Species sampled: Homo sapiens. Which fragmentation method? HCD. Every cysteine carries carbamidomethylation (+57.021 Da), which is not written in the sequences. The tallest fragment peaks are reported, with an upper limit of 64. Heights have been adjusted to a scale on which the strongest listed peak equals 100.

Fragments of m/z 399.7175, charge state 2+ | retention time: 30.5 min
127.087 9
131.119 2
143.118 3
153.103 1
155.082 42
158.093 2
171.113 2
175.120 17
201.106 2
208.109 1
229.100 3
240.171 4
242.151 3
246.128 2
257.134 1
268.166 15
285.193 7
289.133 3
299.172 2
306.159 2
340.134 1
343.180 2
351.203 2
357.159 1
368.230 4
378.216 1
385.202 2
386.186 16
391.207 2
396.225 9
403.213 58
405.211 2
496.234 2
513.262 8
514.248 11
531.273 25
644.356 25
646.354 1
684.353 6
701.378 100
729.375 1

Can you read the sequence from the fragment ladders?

Precursor (2+) at m/z 399.7175: neutral mass 797.420 Da.

Starting from water plus a proton (19.018), the y series reads from the C-terminus:
y1 175.120: +156.102 = R
y2 306.159: +131.039 = M
y3 403.213: +97.054 = P
y4 531.273: +128.060 = Q
y5 644.356: +113.083 = L/I
y6 701.378: +57.022 = G
Last y ion to MH+: 97.05 = P

b series, read from the N-terminus, beginning at a proton (1.007):
b2 155.082: +154.075 = possibly G + P (order not shown)
b3 268.166: +113.084 = L/I
b4 396.225: +128.059 = Q
Step from the last b ion to MH+ less water: 384.19 = unidentified residues

The spectrum matches PGLQPMR, whose calculated mass is 797.422 Da. Caveat: nothing in these steps tells L from I.

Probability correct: 0.99
Labelled peaks: y6 (701.378) | y3 (403.213) | b2 (155.082) | y5 (644.356) | y4 (531.273) | y1 (175.120) | y3-NH3 (386.186) | b3 (268.166) | y4-NH3 (514.248) | b4 (396.225) | a2 (127.087) | y4-H2O (513.262) | y6-NH3 (684.353) | a4 (368.230) | a3 (240.171) | y2-NH3 (289.133) | internal-LQ (242.151) | internal-PM (229.100) | internal-GL-CO (143.118) | y1-NH3 (158.093) | y3-H2O (385.202) | internal-PM-CO (201.106) | internal-GLQ (299.172) | y2 (306.159) | parent-NH3^2+ (391.207) | internal-GL (171.113) | internal-QPM (357.159) | b4-H2O (378.216)